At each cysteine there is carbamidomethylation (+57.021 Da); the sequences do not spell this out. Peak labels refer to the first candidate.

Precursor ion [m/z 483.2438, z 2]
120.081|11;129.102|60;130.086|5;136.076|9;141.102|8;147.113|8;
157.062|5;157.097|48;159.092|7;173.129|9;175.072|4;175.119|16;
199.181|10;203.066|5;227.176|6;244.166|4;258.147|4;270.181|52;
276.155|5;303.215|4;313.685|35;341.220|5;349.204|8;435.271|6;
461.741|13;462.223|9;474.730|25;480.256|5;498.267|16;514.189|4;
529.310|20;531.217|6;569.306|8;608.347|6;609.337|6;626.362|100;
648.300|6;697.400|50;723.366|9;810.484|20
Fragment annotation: no ion series assigned
Assignment: none found

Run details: Material from Sporothrix sp. was analysed. EVs lyophilized, bead-lysed in 8 M urea, reduced (DTT), alkylated (iodoacetamide), trypsin-digested, stage-tip desalted; nanoLC C18 90-min gradient on Orbitrap Exploris 480, DDA with HCD. The protease here was trypsin. Spectra were recorded on Orbitrap Exploris 480 using HCD fragmentation.